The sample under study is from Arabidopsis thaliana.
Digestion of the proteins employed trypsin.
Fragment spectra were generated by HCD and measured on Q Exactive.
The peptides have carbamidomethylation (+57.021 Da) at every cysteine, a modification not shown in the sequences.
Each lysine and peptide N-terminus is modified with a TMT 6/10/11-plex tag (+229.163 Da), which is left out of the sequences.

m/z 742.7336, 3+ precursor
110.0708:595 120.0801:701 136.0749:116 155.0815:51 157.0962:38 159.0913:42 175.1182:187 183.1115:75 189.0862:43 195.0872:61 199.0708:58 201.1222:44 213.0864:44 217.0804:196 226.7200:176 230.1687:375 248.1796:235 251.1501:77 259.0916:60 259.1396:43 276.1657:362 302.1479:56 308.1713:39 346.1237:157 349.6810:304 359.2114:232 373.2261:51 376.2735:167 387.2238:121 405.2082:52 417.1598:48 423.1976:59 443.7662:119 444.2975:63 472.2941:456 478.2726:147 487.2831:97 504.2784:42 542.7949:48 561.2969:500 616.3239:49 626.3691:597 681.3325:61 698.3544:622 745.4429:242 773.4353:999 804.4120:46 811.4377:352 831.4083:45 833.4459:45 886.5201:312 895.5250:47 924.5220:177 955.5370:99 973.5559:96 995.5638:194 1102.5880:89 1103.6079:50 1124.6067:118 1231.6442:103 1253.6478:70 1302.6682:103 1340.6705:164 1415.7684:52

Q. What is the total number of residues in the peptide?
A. Residue count: 18.

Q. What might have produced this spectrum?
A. ELPGFISEEALLHGVETR (99%)

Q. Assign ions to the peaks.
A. 110.0708 -> imm. H | 120.0801 -> imm. F | 155.0815 -> int(PG) | 157.0962 -> int(GV) | 175.1182 -> y1 | 183.1115 -> int(IS-H2O) | 189.0862 -> int(SE-CO) | 195.0872 -> int(HG) | 199.0708 -> int(SE-H2O) | 201.1222 -> int(IS) | 217.0804 -> int(SE) | 230.1687 -> intact tag | 251.1501 -> int(LH) | 259.0916 -> int(EE) | 259.1396 -> y2-NH3 | 276.1657 -> y2 | 302.1479 -> int(PGF) | 308.1713 -> int(LHG) | 346.1237 -> int(SEE) | 349.6810 -> y6++ | 359.2114 -> b1 | 405.2082 -> y3 | 417.1598 -> int(SEEA) | 423.1976 -> int(HGVE) | 444.2975 -> a2 | 472.2941 -> b2 | 504.2784 -> y4 | 561.2969 -> y5 | 626.3691 -> b4 | 681.3325 -> y6-NH3 | 698.3544 -> y6 | 745.4429 -> a5 | 773.4353 -> b5 | 811.4377 -> y7 | 833.4459 -> b13++ | 886.5201 -> b6 | 924.5220 -> y8 | 955.5370 -> b7-H2O | 973.5559 -> b7 | 995.5638 -> y9 | 1102.5880 -> b8 | 1103.6079 -> b8 isotope | 1124.6067 -> y10 | 1231.6442 -> b9 | 1253.6478 -> y11 | 1302.6682 -> b10 | 1340.6705 -> y12 | 1415.7684 -> b11

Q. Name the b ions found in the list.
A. b1, b2, b4, b5, b6, b7, b8, b9, b10, b11 and b13.

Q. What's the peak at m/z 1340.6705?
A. The peak at m/z 1340.6705 is y12: the last 12 residues (SEEALLHGVETR), charge 1+.

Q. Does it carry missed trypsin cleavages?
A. No.